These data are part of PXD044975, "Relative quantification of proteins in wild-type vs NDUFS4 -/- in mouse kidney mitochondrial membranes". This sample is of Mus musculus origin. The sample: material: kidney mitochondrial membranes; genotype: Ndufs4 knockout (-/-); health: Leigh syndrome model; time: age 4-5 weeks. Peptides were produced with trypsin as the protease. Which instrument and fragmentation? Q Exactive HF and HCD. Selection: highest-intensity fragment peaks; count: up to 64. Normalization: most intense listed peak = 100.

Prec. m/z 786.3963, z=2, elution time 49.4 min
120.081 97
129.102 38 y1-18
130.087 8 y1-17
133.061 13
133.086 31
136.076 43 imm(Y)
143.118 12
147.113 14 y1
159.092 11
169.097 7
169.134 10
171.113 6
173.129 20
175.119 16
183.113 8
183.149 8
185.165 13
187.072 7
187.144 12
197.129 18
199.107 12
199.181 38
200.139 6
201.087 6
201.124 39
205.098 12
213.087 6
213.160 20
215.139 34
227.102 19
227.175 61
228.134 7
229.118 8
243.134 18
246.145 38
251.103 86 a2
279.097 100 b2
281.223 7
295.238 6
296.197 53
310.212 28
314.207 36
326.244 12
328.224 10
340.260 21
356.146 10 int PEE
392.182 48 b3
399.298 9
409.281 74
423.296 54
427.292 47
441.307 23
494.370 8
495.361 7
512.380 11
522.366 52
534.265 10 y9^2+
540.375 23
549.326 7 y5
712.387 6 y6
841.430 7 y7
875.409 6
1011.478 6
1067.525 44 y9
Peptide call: DYLLPEEYTSTLK (high)
PTMs: none; Elemental formula: C72H110N14O25; Precursor mass error: +0.9 ppm; Intensity explained: 28%; Cleavages seen: 7 of 12; Protein's organism: Mus musculus